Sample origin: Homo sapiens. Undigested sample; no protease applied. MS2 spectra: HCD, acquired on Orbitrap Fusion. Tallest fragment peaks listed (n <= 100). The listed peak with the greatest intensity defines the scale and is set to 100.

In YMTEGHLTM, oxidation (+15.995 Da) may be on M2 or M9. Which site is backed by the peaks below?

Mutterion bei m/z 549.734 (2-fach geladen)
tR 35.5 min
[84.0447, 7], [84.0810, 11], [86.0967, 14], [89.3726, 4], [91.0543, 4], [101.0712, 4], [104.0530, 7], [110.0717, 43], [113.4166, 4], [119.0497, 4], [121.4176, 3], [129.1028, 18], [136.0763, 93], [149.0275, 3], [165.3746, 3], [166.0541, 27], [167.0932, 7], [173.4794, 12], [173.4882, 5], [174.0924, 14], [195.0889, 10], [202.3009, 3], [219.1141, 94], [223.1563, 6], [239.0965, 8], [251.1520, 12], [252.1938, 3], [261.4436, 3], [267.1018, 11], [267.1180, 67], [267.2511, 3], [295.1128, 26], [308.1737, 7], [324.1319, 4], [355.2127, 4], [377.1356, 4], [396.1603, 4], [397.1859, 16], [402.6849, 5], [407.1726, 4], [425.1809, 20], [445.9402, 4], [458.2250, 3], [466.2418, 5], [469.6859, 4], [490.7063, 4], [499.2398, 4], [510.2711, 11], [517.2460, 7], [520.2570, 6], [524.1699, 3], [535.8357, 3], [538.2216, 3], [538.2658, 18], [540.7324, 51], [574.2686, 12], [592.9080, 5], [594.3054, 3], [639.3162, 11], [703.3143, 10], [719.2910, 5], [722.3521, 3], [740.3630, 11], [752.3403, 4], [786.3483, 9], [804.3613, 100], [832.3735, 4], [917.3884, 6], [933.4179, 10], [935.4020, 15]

The observation of y1 at 166.0541, b2 at 295.1128 and y7 at 804.3613 is consistent with M9 and inconsistent with M2. The site is M9, that is, YMTEGHLTM[Oxidation].

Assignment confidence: confident, 99%
Ion assignments:
166.05  y1
267.10  y2
517.25  y4
574.27  y5
703.31  y6
804.36  y7
402.68  y7 2+
935.40  y8
295.11  b2
396.16  b3
719.29  b6
832.37  b7
933.42  b8
499.24  y4-H2O
510.27  y5-CH4SO
639.32  y6-CH4SO
740.36  y7-CH4SO
786.35  y7-H2O
917.39  y8-H2O
267.12  a2
540.73  p-H2O 2+
167.09  int GH-CO
195.09  int GH
223.16  int HL-CO
251.15  int HL
308.17  int GHL
324.13  int EGH
425.18  int TEGH
84.04  immonium E-H2O
86.10  immonium L/I
104.05  immonium M
110.07  immonium H
136.08  immonium Y